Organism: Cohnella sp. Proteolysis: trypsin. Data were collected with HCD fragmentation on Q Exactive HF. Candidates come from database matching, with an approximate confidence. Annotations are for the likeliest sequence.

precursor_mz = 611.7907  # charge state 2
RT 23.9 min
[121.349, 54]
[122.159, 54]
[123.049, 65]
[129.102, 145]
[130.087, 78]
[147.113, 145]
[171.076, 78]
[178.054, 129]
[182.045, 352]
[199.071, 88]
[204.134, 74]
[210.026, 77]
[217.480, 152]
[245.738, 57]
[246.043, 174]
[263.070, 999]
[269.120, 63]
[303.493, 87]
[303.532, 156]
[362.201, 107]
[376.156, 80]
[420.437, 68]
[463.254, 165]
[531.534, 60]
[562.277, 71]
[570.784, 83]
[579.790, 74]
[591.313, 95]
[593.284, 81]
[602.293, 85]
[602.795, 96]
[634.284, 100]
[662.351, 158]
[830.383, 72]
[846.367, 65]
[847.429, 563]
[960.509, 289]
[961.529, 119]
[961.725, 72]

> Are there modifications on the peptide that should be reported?
Yes, record oxidation on M2.

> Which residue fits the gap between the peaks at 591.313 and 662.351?
The interval measures 71.038 and matches alanine (A), residue mass 71.037.

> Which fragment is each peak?
147.113 -> y1+ | 204.134 -> y2+ | 362.201 -> y4+ | 463.254 -> y5+ | 591.313 -> y6+ | 662.351 -> y7+ | 847.429 -> y9+ | 960.509 -> y10+ | 263.070 -> b2+ | 376.156 -> b3+ | 129.102 -> y1-H2O+ | 130.087 -> y1-NH3+ | 199.071 -> b2-CH4SO+ | 579.790 -> precursor-CH4SO++ | 602.795 -> precursor-H2O++

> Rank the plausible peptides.
DM[Oxidation]IGQAQTGTGK
Estimated confidence: almost certain

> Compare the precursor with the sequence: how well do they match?
Since the calculated m/z is 611.7903, the error works out to +0.7 ppm.

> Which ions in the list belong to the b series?
b2 and b3.

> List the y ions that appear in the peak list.
y1, y2, y4, y5, y6, y7, y9 and y10.

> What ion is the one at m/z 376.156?
What appears at m/z 376.156 is b3+, namely the first 3 residues (DMI), charge 1+.